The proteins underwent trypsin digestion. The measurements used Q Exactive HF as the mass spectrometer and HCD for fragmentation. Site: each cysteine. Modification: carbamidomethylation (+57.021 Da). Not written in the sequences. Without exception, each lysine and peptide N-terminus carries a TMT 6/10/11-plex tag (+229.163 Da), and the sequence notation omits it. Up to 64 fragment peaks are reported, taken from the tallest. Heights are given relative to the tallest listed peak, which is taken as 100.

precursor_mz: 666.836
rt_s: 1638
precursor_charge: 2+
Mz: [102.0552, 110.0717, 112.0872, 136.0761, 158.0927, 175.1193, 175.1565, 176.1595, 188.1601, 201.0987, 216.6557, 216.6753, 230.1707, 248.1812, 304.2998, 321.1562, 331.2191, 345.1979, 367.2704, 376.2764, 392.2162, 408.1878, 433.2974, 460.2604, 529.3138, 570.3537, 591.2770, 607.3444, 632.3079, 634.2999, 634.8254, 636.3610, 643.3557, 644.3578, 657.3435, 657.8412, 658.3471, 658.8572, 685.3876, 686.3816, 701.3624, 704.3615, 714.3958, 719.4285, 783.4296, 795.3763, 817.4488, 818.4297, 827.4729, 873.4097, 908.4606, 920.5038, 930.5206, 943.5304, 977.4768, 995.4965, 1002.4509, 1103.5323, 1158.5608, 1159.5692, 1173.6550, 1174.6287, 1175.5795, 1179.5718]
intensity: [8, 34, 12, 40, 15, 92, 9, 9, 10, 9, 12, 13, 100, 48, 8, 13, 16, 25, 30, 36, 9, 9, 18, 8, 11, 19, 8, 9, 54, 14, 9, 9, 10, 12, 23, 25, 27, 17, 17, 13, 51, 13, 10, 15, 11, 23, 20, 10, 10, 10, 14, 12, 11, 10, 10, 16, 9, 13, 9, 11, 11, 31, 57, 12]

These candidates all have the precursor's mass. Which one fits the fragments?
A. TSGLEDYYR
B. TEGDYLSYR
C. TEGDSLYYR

Candidate B, TEGDYLSYR.

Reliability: 99%
Peak assignments: 102.0552 = imm E; 112.0872 = imm R-NH3; 136.0761 = imm Y; 158.0927 = y1-NH3; 175.1193 = y1; 230.1707 = cleaved tag; 321.1562 = y2-NH3; 331.2191 = b1; 408.1878 = y3-NH3; 460.2604 = b2; 632.3079 = b4; 657.8412 = parent-H2O++; 658.3471 = parent-H2O++ M+1; 701.3624 = y5; 795.3763 = b5; 873.4097 = y7; 908.4606 = b6; 977.4768 = b7-H2O; 995.4965 = b7; 1002.4509 = y8; 1158.5608 = b8; 1159.5692 = b8 M+1
Probably co-isolated: CSNILLNNR (2+, m/z 666.87): 591.2770 = b3; 704.3615 = b4; 817.4488 = b5; 943.5304 = y8